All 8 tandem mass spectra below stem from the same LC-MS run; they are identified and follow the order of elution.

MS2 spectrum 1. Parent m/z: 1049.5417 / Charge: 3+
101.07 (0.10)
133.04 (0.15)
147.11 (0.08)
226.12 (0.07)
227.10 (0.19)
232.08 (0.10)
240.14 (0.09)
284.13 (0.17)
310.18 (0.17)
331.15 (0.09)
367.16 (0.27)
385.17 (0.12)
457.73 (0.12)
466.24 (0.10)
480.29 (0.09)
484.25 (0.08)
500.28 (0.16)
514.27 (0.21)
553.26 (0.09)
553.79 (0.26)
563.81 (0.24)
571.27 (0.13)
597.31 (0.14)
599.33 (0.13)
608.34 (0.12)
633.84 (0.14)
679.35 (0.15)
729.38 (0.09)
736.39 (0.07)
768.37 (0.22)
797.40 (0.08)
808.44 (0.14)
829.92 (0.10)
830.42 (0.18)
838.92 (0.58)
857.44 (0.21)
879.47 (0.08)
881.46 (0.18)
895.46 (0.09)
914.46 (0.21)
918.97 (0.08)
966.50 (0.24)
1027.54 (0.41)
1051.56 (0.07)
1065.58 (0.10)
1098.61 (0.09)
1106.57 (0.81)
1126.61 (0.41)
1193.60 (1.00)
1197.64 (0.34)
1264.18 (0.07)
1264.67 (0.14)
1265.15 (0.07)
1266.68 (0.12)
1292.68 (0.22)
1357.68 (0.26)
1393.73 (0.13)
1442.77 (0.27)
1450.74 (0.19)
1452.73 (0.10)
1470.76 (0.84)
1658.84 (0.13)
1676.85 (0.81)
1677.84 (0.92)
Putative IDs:
1. LREC[Carbamidomethyl]GLQGLVAC[Carbamidomethyl]LPEGTVSPQLC[Carbamidomethyl]QGLYK [99%]
Monoisotopic mass: 3145.5722 Da; Cleavages seen: 19 of 27; Organism: Homo sapiens; Order taken from the database: L1-L6, P14-E15, P20-Q21, G25-L26
Fragment ions: 147.11 -> y_1, 310.18 -> y_2, 480.29 -> y_4, 608.34 -> y_5, 768.37 -> y_6, 881.46 -> y_7, 1106.57 -> y_9, 553.79 -> y_9 2+, 1193.60 -> y_10, 597.31 -> y_10 2+, 1292.68 -> y_11, 1393.73 -> y_12, 1450.74 -> y_13, 1676.85 -> y_15, 838.92 -> y_15 2+, 895.46 -> y_16 2+, 729.38 -> b_6, 857.44 -> b_7, 914.46 -> b_8, 457.73 -> b_8 2+, 1027.54 -> b_9, 514.27 -> b_9 2+, 1126.61 -> b_10, 563.81 -> b_10 2+, 1197.64 -> b_11, 599.33 -> b_11 2+, 1357.68 -> b_12, 679.35 -> b_12 2+, 1470.76 -> b_13, 1658.84 -> y_15-H2O, 829.92 -> y_15-H2O 2+, 918.97 -> b_17-H2O 2+, 1098.61 -> a_10, 1442.77 -> a_13, 226.12 -> int(PQ), 227.10 -> int(PE), 232.08 -> int(AC[Carbamidomethyl]), 284.13 -> int(PEG), 331.15 -> int(C[Carbamidomethyl]GL), 385.17 -> int(PEGT), 484.25 -> int(PEGTV), 571.27 -> int(PEGTVS), 101.07 -> imm(Q), 133.04 -> imm(C(cam)), 830.42 -> y_15-H2O 2+ isotope, 1677.84 -> y_15 isotope

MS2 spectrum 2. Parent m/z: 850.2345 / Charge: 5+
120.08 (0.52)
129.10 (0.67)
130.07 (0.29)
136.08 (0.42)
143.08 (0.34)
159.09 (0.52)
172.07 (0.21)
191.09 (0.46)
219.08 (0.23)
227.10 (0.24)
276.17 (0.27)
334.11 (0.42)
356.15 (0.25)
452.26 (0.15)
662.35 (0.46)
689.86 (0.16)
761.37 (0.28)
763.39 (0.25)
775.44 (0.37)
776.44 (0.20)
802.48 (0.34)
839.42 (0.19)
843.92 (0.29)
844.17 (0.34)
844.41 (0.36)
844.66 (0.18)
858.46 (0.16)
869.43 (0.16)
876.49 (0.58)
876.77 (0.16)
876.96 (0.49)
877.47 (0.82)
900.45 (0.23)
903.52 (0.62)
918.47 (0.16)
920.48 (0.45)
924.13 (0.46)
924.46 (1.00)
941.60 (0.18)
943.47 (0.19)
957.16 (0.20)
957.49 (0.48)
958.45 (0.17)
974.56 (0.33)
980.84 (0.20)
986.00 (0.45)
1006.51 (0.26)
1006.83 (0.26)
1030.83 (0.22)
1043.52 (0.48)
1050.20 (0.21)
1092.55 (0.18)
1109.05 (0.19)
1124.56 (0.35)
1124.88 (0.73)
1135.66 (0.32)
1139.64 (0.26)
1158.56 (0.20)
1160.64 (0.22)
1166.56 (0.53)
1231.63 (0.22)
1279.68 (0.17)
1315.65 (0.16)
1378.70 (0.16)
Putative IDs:
1. FKETGVITPEEFVAAGDHLVHHC[Carbamidomethyl]PTWQWATGEELKVK [90%]
Monoisotopic mass: 4246.0946 Da; Cleavages seen: 13 of 36; Organism: Homo sapiens; Order taken from the database: F1-K2, E3-V6, P9-E11, G16-Q27, G31-K37
Fragment ions: 802.48 -> y_7, 903.52 -> y_8, 452.26 -> y_8 2+, 974.56 -> y_9, 1160.64 -> y_10, 876.77 -> y_22 3+, 900.45 -> y_23 3+, 924.13 -> y_24 3+, 957.16 -> y_25 3+, 1124.56 -> y_29 3+, 276.17 -> b_2, 662.35 -> b_6, 775.44 -> b_7, 876.49 -> b_8, 1231.63 -> b_11, 1378.70 -> b_12, 689.86 -> b_12 2+, 129.10 -> y_1-H2O, 356.15 -> int(PEE), 120.08 -> imm(F), 159.09 -> imm(W), 924.46 -> y_24 3+ isotope

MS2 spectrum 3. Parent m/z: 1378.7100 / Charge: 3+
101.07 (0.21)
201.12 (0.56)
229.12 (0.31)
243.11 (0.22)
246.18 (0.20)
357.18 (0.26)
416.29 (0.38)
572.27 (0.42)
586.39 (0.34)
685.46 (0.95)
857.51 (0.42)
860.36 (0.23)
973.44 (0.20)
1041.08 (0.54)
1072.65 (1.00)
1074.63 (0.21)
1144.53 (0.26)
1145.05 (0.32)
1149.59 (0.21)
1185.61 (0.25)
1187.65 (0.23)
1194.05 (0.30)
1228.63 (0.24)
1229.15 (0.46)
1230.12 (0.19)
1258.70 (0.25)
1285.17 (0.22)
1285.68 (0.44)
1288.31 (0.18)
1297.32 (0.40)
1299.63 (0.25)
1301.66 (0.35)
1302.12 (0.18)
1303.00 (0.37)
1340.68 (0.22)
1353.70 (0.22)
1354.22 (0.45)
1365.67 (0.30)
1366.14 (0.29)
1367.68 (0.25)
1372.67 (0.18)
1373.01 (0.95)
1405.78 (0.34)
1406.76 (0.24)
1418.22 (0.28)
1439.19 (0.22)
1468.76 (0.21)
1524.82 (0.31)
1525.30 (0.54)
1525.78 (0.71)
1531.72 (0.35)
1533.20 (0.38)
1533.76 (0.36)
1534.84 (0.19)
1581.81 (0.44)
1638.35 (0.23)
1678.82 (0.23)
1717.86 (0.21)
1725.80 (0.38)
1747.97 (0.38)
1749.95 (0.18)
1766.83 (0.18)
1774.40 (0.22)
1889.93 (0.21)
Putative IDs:
1. DIQNTQC[Carbamidomethyl]LLNVEHLSAGC[Carbamidomethyl]PHVTLQFADSKGDVGLGLVK [99%]
Monoisotopic mass: 4133.0674 Da; Cleavages seen: 23 of 37; Organism: Homo sapiens; Order taken from the database: D1-I2, N4-T5, L9-V11, S15-A16, G17-C18, P19-H20, T22-Q24, S28-K29, G30-D31, G33-L34, G35-L36, V37-K38
Fragment ions: 246.18 -> y_2, 416.29 -> y_4, 586.39 -> y_6, 685.46 -> y_7, 857.51 -> y_9, 1072.65 -> y_11, 1187.65 -> y_12, 1258.70 -> y_13, 1405.78 -> y_14, 1747.97 -> y_17, 1041.08 -> y_20 2+, 1149.59 -> y_22 2+, 1228.63 -> y_24 2+, 1285.17 -> y_25 2+, 1353.70 -> y_26 2+, 1418.22 -> y_27 2+, 1717.86 -> y_32 2+, 229.12 -> b_2, 357.18 -> b_3, 572.27 -> b_5, 860.36 -> b_7, 973.44 -> b_8, 1299.63 -> b_11, 1678.82 -> b_14, 1144.53 -> b_20 2+, 1194.05 -> b_21 2+, 1531.72 -> b_27 2+, 201.12 -> a_2, 1372.67 -> precursor-H2O 3+, 1373.01 -> precursor-NH3 3+, 243.11 -> int(QN), 101.07 -> imm(Q), 1285.68 -> y_25 2+ isotope

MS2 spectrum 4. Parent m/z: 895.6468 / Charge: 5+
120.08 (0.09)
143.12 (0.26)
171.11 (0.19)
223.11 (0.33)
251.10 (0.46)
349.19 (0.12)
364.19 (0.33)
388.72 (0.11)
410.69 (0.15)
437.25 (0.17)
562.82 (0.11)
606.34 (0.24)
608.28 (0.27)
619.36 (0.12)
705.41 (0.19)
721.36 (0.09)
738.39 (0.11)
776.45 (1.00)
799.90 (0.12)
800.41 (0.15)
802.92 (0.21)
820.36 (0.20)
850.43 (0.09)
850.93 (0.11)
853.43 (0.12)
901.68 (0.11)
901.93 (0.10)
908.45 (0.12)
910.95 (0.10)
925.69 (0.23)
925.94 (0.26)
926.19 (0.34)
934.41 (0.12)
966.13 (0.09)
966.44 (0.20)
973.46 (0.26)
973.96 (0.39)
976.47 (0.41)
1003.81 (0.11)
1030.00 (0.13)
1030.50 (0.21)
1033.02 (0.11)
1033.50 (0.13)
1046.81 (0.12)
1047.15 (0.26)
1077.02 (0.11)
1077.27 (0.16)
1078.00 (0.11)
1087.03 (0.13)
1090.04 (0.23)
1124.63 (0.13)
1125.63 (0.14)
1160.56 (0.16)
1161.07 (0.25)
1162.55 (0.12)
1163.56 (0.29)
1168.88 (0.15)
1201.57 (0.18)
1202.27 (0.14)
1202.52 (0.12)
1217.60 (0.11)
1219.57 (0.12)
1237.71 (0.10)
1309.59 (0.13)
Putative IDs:
1. AVVAQHVAPPPGIVEIDSEKFAC[Carbamidomethyl]QWLNAHFEVNPDC[Carbamidomethyl]SVSR [90%]
Monoisotopic mass: 4473.1634 Da; Cleavages seen: 14 of 39; Organism: Homo sapiens; Order taken from the database: A1-V2, V3-H6, P11-G12, I16-H29, F30-V32, P34-D35, C36-R40
Fragment ions: 608.28 -> y_5, 820.36 -> y_7, 410.69 -> y_7 2+, 934.41 -> y_8, 1309.59 -> y_11, 1003.81 -> y_25 3+, 1046.81 -> y_26 3+, 1168.88 -> y_30 3+, 171.11 -> b_2, 606.34 -> b_6, 705.41 -> b_7, 776.45 -> b_8, 388.72 -> b_8 2+, 437.25 -> b_9 2+, 1124.63 -> b_12, 562.82 -> b_12 2+, 1237.71 -> b_13, 619.36 -> b_13 2+, 143.12 -> a_2, 349.19 -> int(PPPG), 120.08 -> imm(F), 1047.15 -> y_26 3+ isotope, 1125.63 -> b_12 isotope

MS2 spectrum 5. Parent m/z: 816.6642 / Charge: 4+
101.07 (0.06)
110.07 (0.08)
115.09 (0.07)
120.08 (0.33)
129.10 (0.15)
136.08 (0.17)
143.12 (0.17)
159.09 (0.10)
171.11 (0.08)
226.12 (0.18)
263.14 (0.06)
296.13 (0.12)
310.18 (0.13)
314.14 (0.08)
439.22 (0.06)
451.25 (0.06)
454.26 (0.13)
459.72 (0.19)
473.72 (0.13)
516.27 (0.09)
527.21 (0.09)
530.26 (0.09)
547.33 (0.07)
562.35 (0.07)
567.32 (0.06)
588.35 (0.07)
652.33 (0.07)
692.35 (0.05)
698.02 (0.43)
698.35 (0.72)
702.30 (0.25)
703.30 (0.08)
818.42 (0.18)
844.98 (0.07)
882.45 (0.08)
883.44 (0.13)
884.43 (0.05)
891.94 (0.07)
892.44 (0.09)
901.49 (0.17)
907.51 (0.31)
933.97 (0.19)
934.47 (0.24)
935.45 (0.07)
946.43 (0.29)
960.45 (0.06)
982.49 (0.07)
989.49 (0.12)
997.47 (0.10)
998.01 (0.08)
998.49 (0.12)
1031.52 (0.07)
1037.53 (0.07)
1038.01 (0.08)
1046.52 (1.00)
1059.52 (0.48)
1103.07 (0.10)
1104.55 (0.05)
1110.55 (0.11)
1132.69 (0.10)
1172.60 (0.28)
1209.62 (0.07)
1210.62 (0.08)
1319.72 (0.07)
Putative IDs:
1. AVFSHC[Carbamidomethyl]PFLLPQGEDVEKVLDEWKEYK [99%]
Monoisotopic mass: 3262.6009 Da; Cleavages seen: 13 of 26; Organism: Homo sapiens; Order taken from the database: A1-V2, F3-C6, P7-F8, P11-Q12, G13-K18, E22-W23, Y26-K27
Fragment ions: 310.18 -> y_2, 439.22 -> y_3, 567.32 -> y_4, 882.45 -> y_6, 997.47 -> y_7, 1110.55 -> y_8, 1209.62 -> y_9, 933.97 -> y_15 2+, 1046.52 -> y_17 2+, 698.02 -> y_17 3+, 1103.07 -> y_18 2+, 171.11 -> b_2, 702.30 -> b_6, 946.43 -> b_8, 473.72 -> b_8 2+, 1059.52 -> b_9, 530.26 -> b_9 2+, 1172.60 -> b_10, 129.10 -> y_1-H2O, 1319.72 -> y_10-H2O, 989.49 -> y_16-NH3 2+, 1038.01 -> y_17-NH3 2+, 143.12 -> a_2, 1031.52 -> a_9, 226.12 -> int(PQ), 527.21 -> int(PQGED), 101.07 -> imm(Q), 110.07 -> imm(H), 120.08 -> imm(F), 136.08 -> imm(Y), 159.09 -> imm(W), 698.35 -> y_17 3+ isotope, 934.47 -> y_15 2+ isotope, 1210.62 -> y_9 isotope

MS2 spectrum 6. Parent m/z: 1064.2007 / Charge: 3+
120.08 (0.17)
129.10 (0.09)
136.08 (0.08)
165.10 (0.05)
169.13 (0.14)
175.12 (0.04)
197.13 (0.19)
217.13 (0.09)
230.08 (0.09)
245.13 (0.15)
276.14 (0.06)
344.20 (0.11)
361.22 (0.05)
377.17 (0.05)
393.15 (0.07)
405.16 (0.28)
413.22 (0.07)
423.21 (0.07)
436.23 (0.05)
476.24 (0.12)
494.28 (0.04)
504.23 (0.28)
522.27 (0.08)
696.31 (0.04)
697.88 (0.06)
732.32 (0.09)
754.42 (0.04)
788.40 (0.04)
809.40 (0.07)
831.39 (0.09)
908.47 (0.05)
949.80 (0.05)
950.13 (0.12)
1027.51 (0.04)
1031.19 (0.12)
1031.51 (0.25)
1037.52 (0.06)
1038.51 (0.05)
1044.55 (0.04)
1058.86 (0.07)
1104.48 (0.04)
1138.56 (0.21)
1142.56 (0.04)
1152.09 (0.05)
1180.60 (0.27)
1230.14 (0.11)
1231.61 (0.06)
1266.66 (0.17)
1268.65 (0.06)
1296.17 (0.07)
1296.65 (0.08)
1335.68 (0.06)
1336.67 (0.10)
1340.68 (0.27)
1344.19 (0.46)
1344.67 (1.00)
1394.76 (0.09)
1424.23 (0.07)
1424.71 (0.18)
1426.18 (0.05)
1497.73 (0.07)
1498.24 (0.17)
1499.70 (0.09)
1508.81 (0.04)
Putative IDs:
1. VPFC[Carbamidomethyl]PMVGSEVYSTEIKKTEVLMENFR [99%]
Monoisotopic mass: 3189.5549 Da; Cleavages seen: 17 of 26; Organism: Homo sapiens; Order taken from the database: V1-P2, P5-M6, S9-E10, V11-E15, M23-E24, N25-F26
Fragment ions: 175.12 -> y_1, 436.23 -> y_3, 696.31 -> y_5, 809.40 -> y_6, 908.47 -> y_7, 1037.52 -> y_8, 1138.56 -> y_9, 1266.66 -> y_10, 1394.76 -> y_11, 697.88 -> y_11 2+, 754.42 -> y_12 2+, 1152.09 -> y_19 2+, 1180.60 -> y_20 2+, 1230.14 -> y_21 2+, 1344.19 -> y_23 2+, 949.80 -> y_24 3+, 1497.73 -> y_25 2+, 197.13 -> b_2, 344.20 -> b_3, 504.23 -> b_4, 732.32 -> b_6, 831.39 -> b_7, 1104.48 -> b_10, 1335.68 -> y_23-NH3 2+, 1426.18 -> b_25-H2O 2+, 169.13 -> a_2, 476.24 -> a_4, 217.13 -> int(PF-CO), 245.13 -> int(PF), 405.16 -> int(PFC[Carbamidomethyl]), 120.08 -> imm(F), 136.08 -> imm(Y), 950.13 -> y_24 3+ isotope, 1498.24 -> y_25 2+ isotope

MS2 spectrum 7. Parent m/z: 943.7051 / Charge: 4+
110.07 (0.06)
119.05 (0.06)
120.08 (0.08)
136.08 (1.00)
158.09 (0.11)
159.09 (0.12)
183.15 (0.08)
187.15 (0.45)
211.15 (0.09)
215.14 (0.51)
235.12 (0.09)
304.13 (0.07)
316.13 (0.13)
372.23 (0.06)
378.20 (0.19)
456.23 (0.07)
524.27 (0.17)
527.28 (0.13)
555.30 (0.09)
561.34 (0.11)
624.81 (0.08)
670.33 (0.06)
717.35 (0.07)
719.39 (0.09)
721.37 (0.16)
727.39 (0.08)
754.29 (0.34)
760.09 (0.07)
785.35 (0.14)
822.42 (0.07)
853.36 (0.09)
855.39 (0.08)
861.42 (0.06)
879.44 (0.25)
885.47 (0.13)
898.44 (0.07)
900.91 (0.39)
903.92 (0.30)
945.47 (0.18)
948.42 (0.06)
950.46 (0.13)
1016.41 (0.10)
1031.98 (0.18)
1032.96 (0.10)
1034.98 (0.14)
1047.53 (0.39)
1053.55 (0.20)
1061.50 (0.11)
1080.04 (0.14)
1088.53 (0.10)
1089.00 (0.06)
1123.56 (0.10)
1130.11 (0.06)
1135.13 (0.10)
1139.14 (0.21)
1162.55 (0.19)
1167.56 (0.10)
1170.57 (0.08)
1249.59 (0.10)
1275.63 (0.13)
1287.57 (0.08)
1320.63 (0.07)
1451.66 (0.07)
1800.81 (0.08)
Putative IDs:
1. TLYPLMNVDDLYGTLYVPHDGTMDPAGTC[Carbamidomethyl]TTLAR [99%]
Monoisotopic mass: 3770.7630 Da; Cleavages seen: 16 of 33; Organism: Homo sapiens; Order taken from the database: T1-L2, P4-M6, N7-D9, G13-T14, Y16-V17, P18-D20, G21-D24, P25-A26, T30-R34
Fragment ions: 561.34 -> y_5, 721.37 -> y_6, 822.42 -> y_7, 879.44 -> y_8, 524.27 -> y_10 2+, 1451.66 -> y_14, 1800.81 -> y_17, 900.91 -> y_17 2+, 1031.98 -> y_19 2+, 1088.53 -> y_20 2+, 1167.56 -> y_22 2+, 215.14 -> b_2, 378.20 -> b_3, 719.39 -> b_6, 1047.53 -> b_9, 1162.55 -> b_10, 1275.63 -> b_11, 158.09 -> y_1-NH3, 861.42 -> y_8-H2O, 187.15 -> a_2, 183.15 -> int(PL-CO), 211.15 -> int(PL), 235.12 -> int(PH), 456.23 -> int(PLMN), 555.30 -> int(PLMNV), 670.33 -> int(PLMNVD), 110.07 -> imm(H), 136.08 -> imm(Y)

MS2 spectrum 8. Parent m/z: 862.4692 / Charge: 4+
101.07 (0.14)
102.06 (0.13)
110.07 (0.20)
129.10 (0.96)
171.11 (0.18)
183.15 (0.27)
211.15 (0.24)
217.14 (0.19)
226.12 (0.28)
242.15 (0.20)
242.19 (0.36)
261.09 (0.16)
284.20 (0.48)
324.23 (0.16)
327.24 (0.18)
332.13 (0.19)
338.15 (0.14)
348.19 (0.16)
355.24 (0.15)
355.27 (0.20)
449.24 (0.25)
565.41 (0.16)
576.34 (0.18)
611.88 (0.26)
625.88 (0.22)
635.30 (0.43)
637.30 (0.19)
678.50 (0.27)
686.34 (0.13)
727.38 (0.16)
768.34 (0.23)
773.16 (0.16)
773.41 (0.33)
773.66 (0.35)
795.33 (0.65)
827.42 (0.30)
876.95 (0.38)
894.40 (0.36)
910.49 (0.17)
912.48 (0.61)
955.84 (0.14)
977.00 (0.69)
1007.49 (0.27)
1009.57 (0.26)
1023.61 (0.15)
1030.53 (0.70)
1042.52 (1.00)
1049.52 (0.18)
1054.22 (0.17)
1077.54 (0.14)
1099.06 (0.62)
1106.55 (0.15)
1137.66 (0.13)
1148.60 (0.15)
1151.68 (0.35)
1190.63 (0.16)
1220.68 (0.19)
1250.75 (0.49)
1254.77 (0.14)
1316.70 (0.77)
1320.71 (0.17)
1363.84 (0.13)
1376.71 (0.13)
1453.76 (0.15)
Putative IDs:
1. LKLPILSEEQVIMEAVAEHPIVIVC[Carbamidomethyl]GETGSGK [99%]
Monoisotopic mass: 3445.8201 Da; Cleavages seen: 21 of 31; Organism: Homo sapiens; Order taken from the database: L1-K2, P4-I5, S7-E9, A17-E18, P20-I21, G26-E27, G29-K32
Fragment ions: 348.19 -> y_4, 449.24 -> y_5, 635.30 -> y_7, 795.33 -> y_8, 894.40 -> y_9, 1007.49 -> y_10, 1106.55 -> y_11, 1316.70 -> y_13, 1453.76 -> y_14, 727.38 -> y_14 2+, 827.42 -> y_16 2+, 876.95 -> y_17 2+, 912.48 -> y_18 2+, 977.00 -> y_19 2+, 1042.52 -> y_20 2+, 1099.06 -> y_21 2+, 1148.60 -> y_22 2+, 242.19 -> b_2, 355.27 -> b_3, 565.41 -> b_5, 678.50 -> b_6, 1023.61 -> b_9, 1151.68 -> b_10, 576.34 -> b_10 2+, 1250.75 -> b_11, 625.88 -> b_11 2+, 1363.84 -> b_12, 1220.68 -> b_22 2+, 129.10 -> y_1-H2O, 171.11 -> int(AV), 183.15 -> int(LP-CO), 211.15 -> int(LP), 242.15 -> int(AVA), 261.09 -> int(ME), 324.23 -> int(LPI), 332.13 -> int(MEA), 338.15 -> int(AEH), 101.07 -> imm(Q), 102.06 -> imm(E), 110.07 -> imm(H)

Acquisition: The sample comes from Homo sapiens. Conditions of this sample: extract: whole proteome; method: triplex SILAC (light/medium/heavy), basic reversed-phase fractionation, Q Exactive; silac mix: light DMSO, medium lenalidomide 1 uM, heavy lenalidomide 10 uM; fraction: 21. Proteolysis was carried out with trypsin. The fragmentation method was HCD.